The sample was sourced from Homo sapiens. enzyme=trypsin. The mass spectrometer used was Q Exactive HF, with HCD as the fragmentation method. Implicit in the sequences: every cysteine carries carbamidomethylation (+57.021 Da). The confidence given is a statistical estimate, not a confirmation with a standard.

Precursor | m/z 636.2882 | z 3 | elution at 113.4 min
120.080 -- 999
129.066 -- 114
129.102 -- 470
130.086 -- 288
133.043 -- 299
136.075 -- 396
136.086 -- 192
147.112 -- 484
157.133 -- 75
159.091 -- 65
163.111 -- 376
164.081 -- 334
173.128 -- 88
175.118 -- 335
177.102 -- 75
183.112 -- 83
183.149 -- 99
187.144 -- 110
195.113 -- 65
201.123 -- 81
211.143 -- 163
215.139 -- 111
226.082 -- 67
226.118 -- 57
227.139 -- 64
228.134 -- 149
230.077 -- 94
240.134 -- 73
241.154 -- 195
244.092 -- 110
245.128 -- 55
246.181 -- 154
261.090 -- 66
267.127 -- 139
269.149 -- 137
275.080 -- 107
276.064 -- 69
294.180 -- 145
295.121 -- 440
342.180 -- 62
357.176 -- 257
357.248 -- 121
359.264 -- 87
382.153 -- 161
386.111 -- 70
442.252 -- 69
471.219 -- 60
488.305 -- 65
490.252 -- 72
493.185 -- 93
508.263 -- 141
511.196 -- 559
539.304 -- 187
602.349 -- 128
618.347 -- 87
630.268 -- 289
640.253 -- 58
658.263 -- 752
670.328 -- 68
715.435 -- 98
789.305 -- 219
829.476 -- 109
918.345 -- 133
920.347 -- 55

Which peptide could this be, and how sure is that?
[+26.0157]-HMSEFMECNLNELVK (fairly high, 90%)

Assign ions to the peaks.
[(120.08, "immonium F"), (129.10, "y1-H2O"), (130.09, "y1-NH3"), (133.04, "immonium C(cam)"), (136.09, "a1"), (147.11, "y1"), (164.08, "b1"), (226.08, "NE-H2O internal"), (228.13, "NL internal"), (244.09, "NE internal"), (246.18, "y2"), (261.09, "ME internal"), (267.13, "a2"), (275.08, "CN internal"), (295.12, "b2"), (357.18, "LNE internal"), (359.26, "y3"), (382.15, "b3"), (471.22, "NLNE internal"), (488.31, "y4"), (493.19, "b4-H2O"), (511.20, "b4"), (602.35, "y5"), (630.27, "a5"), (640.25, "b5-H2O"), (658.26, "b5"), (715.44, "y6"), (789.31, "b6"), (829.48, "y7"), (918.35, "b7")]